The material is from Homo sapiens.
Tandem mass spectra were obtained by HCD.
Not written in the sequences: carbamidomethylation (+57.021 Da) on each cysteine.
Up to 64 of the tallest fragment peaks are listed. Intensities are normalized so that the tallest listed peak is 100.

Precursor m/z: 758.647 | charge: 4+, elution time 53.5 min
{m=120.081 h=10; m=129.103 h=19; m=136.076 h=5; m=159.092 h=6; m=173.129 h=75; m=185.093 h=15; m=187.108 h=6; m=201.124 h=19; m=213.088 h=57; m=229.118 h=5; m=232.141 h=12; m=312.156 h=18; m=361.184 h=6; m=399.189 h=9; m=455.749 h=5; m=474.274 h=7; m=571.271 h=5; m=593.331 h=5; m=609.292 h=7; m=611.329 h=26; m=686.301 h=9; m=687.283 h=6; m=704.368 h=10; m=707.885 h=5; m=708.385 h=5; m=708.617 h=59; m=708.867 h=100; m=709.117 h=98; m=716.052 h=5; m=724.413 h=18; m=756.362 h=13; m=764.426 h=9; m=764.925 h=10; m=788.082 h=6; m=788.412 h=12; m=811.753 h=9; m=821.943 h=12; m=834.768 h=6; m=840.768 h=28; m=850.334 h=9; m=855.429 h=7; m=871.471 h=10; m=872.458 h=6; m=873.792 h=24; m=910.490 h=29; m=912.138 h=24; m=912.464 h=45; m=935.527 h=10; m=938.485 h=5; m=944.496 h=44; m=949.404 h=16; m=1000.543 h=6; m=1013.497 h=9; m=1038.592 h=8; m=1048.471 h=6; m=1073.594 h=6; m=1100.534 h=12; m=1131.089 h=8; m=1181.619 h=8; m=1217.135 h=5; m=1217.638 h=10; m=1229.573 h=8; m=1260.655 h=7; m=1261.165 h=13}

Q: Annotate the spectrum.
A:
232.14,y2+ +GR
361.18,y3+ +E
474.27,y4+ +I
611.33,y5+ +H
724.41,y6+ +I
910.49,y7+ +W
455.75,y7++
1038.59,y8+ +K
593.33,y9++ +F
707.89,y11++ +TQ
764.43,y12++ +L
821.94,y13++ +D
871.47,y14++ +V
935.53,y15++ +K
1073.59,y17++ +FE
716.05,y17+++
1131.09,y18++ +D
1181.62,y19++ +T
788.08,y19+++
1217.14,y20++ +A
811.75,y20+++
1260.66,y21++ +S
840.77,y21+++
873.79,y22+++ +V
912.14,y23+++ +D
944.50,y24+++ +P
708.62,y24++++
201.12,b2+ +SL
173.13,a2+
185.09,int. PD-CO
187.11,int. VS
213.09,int. PD
229.12,int. DL
312.16,int. PDV
399.19,int. PDVS
571.27,int. PDVSAT
120.08,Imm-F
159.09,Imm-W
708.39,y11++ isotope
708.87,y24++++ isotope
709.12,y24++++ 2nd isotope
764.93,y12++ isotope
788.41,y19+++ isotope
912.46,y23+++ isotope
1217.64,y20++ isotope
1261.17,y21++ isotope

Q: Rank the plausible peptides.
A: SLPDVSATDFEKVDLTQFKWIHIEGR
Match probability: 99%